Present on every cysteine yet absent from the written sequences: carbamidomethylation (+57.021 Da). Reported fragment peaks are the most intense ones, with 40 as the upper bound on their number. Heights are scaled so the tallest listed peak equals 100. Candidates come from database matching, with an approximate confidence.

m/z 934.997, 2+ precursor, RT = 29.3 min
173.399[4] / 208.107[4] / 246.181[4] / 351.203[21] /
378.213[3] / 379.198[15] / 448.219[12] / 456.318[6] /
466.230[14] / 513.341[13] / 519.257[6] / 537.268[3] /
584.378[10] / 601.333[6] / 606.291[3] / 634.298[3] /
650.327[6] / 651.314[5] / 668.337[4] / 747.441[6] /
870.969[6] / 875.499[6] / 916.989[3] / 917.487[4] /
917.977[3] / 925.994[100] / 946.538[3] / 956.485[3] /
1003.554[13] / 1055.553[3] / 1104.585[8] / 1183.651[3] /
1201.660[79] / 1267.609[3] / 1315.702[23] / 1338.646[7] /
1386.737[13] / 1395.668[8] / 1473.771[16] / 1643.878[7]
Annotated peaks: 246.18 = y2 | 456.32 = y4 | 513.34 = y5 | 584.38 = y6 | 747.44 = y7 | 875.50 = y8 | 946.54 = y9 | 1003.55 = y10 | 1201.66 = y12 | 601.33 = y12^2 | 1315.70 = y13 | 1386.74 = y14 | 1473.77 = y15 | 1643.88 = y17 | 870.97 = y18^2 | 668.34 = b7 | 1183.65 = y12-H2O | 208.11 = b2-H2O | 378.21 = b4-H2O | 379.20 = b4-NH3 | 466.23 = b5-NH3 | 537.27 = b6-NH3 | 650.33 = b7-H2O | 651.31 = b7-NH3 | 1267.61 = b13-H2O | 1338.65 = b14-H2O | 1395.67 = b15-H2O | 925.99 = precursor-H2O^2
Sequence: QPGLSANPTGAQYAGPIVK
Match confidence: near certain, 99%
Not ruled out: none
Modifications: none
Monoisotopic mass: 1867.9792 Da
Cleavages seen: 14 of 18
Species: Ferrimicrobium acidiphilum
Residues whose order the peaks leave open: G3-L4, P8-T9, P16-I17, V18-K19

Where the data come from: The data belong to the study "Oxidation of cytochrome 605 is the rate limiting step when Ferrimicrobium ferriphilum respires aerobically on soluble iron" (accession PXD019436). The specimen is from Ferrimicrobium acidiphilum DSM 19497. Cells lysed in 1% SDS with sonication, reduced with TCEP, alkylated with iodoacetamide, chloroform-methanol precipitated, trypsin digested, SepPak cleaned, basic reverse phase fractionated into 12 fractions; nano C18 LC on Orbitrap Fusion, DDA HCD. Proteolytic enzyme: trypsin. Peptides were fragmented with HCD and the spectra were recorded on Orbitrap Fusion.